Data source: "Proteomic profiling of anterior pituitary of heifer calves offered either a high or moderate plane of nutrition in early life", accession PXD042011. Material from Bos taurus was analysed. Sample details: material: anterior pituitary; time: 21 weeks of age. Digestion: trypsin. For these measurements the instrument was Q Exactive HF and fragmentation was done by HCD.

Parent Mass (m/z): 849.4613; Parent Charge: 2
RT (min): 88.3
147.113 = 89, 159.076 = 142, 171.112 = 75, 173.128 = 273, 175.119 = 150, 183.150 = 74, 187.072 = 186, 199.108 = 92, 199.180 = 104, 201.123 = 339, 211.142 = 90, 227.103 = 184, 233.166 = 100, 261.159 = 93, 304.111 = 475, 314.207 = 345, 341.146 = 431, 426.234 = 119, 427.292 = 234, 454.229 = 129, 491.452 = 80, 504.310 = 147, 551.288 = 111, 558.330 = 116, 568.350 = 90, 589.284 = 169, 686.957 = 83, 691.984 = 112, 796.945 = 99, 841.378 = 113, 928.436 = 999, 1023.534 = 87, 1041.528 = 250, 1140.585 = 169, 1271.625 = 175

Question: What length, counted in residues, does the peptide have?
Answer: 15 amino acid residues.

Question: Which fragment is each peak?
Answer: 928.436 = y8; 314.207 = b3; 201.123 = b2; 173.128 = a2; 1041.528 = y9; 427.292 = b4; 1271.625 = y11; 1140.585 = y10; 175.119 = y1; 558.330 = b5; 199.108 = int TP; 211.142 = int IP; 171.112 = int TP-CO; 183.150 = int IP-CO

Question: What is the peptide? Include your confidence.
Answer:
1. TVLIMVIPVDDETPR: firm, 99%

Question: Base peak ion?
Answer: The ion at m/z 928.436 is y8, corresponding to the last 8 residues (PVDDETPR), charge 1+.

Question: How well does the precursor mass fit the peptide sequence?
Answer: Referenced to the computed m/z of 849.4608, the error is +0.6 ppm.

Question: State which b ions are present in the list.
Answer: b2, b3, b4 and b5.

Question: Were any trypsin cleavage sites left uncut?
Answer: Zero.